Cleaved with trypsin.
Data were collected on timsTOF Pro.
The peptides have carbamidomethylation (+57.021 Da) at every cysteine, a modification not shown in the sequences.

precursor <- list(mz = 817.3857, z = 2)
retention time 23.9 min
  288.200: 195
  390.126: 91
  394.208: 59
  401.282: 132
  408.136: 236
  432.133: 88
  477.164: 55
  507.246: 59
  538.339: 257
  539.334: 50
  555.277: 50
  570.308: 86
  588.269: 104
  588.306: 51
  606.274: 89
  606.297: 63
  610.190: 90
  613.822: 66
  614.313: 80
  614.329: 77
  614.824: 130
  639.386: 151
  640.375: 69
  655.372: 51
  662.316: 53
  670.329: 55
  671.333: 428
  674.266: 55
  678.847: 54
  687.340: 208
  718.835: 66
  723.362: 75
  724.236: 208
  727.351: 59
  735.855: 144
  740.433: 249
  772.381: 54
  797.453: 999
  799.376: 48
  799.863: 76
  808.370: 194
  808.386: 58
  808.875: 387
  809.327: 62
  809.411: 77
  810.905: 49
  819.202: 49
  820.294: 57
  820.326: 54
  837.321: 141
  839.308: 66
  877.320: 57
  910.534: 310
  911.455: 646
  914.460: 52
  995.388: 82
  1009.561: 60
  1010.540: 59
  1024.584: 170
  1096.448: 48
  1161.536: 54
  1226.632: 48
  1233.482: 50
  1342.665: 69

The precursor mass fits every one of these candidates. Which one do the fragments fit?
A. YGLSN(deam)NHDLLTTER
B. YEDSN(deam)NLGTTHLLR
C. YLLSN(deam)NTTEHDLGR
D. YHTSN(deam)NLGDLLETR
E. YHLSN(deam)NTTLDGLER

(B)

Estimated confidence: 98%
Fragment annotation: y2+ (288.200), y3+ (401.282), y4+ (538.339), y5+ (639.386), y6+ (740.433), y7+ (797.453), y8+ (910.534), y9+ (1024.584), y10++ (570.308), y11+ (1226.632), y11++ (613.822), y12++ (671.333), y13++ (735.855), b3+ (408.136), b5+ (610.190), b6+ (724.236), b7+ (837.321), b9+ (995.388), b11+ (1233.482), y13-NH3++ (727.351), b3-H2O+ (390.126), b4-H2O+ (477.164), b7-NH3+ (820.294), b8-NH3+ (877.320), a7+ (809.327), p-H2O++ (808.386), p-NH3++ (808.875), internal DSN(deam)N (432.133), y11++ M+1 (614.329)